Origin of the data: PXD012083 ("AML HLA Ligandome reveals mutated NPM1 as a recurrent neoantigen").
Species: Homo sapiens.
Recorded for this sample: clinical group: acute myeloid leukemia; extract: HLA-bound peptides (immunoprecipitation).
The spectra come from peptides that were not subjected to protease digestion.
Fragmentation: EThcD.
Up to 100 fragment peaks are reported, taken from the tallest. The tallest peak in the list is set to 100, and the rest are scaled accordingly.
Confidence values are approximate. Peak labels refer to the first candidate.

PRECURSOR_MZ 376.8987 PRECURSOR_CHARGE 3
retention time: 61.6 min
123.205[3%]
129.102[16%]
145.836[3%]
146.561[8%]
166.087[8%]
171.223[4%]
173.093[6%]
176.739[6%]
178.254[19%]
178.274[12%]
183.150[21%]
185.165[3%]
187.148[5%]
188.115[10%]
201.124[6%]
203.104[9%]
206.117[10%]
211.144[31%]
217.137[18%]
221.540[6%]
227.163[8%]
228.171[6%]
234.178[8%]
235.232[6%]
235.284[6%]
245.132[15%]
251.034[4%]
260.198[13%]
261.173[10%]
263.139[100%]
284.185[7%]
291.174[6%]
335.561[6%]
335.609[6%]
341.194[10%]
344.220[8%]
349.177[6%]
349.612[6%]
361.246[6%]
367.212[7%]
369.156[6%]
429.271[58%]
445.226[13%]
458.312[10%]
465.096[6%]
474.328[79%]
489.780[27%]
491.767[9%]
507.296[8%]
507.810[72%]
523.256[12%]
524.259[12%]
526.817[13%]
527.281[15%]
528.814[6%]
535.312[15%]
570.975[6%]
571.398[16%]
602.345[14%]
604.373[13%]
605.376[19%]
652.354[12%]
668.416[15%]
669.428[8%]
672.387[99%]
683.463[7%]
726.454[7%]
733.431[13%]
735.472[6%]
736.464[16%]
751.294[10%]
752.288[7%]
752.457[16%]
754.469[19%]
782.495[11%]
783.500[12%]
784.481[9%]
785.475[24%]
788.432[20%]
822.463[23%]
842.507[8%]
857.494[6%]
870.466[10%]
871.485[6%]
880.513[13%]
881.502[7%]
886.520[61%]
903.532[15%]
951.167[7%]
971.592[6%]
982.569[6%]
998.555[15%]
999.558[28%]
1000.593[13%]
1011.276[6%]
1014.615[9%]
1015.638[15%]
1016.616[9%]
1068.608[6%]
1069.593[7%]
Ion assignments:
260.198 → y2
361.246 → y3
474.328 → y4
1000.593 → y9
458.312 → z4
571.398 → z5
782.495 → z7
228.171 → b2
445.226 → b4
672.387 → c6
785.475 → c7
886.520 → c8
1014.615 → c9
507.810 → c9++
344.220 → y3-NH3
982.569 → y9-H2O
783.500 → z7+H
211.144 → b2-NH3
524.259 → b5-H2O
Ranked matches:
1. KVCNPIITKL | 0.99
Elemental formula: C51H93N13O13S
Theoretical neutral mass: 1127.6737 Da
Precursor mass error: +0.5 ppm
Matched intensity: 34%
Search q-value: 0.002
Protein: Heat shock cognate 71 kDa protein (HSPA8, P11142)
Organism: Homo sapiens
Neutral mass: 1127.674 Da